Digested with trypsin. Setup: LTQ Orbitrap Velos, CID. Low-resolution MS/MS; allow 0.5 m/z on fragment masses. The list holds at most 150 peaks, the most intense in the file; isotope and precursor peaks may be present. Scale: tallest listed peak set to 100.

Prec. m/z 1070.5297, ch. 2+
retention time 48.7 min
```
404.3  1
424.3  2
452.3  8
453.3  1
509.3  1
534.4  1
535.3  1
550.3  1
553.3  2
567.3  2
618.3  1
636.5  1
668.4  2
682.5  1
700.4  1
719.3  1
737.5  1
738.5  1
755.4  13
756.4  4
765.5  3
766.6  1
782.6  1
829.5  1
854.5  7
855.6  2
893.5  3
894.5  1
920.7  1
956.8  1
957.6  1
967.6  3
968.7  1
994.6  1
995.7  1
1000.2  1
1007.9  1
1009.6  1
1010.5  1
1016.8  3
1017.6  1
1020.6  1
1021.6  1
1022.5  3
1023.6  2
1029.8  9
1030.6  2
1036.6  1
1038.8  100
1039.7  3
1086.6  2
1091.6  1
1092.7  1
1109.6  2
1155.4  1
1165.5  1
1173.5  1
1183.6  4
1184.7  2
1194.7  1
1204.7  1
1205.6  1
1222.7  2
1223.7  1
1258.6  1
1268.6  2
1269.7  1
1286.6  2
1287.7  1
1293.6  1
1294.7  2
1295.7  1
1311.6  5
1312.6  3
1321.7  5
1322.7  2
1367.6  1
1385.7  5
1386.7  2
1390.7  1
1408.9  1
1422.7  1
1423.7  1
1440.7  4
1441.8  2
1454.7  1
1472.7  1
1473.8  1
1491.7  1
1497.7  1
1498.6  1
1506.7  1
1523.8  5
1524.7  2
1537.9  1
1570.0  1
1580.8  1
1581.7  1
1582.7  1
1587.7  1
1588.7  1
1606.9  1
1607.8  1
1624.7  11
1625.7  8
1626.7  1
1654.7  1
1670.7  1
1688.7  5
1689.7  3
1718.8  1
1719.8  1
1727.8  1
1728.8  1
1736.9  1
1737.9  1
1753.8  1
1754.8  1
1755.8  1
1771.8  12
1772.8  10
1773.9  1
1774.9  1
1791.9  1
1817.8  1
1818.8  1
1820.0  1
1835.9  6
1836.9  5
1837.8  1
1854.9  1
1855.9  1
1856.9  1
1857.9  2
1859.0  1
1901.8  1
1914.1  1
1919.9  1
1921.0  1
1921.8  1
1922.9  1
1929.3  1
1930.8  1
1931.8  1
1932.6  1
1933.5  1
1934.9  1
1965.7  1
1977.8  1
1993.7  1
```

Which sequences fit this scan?
(itraq8)-FTM(ox)EQESLVSTYTQR - 99%

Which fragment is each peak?
755.4	y6
452.3	b1
854.5	y7
1688.7	y14
1311.6	y11
1385.7	b9
1440.7	y12
756.4	y6 13C
1183.6	y10
1689.7	y14 13C
1312.6	y11 13C
967.6	y8
1086.6	b6
668.4	y5
424.3	a1
1386.7	b9 13C
553.3	b2
1184.7	y10 13C
1441.8	y12 13C
855.6	y7 13C
453.3	b1 13C
968.7	y8 13C

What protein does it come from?
A-kinase anchor protein SPHKAP (Sphkap, P0C6C0, Rattus norvegicus), residues 511 to 525.

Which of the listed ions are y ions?
y5, y6, y7, y8, y10, y11, y12 and y14.

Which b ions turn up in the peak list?
b1, b2, b6 and b9.

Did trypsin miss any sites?
None were missed.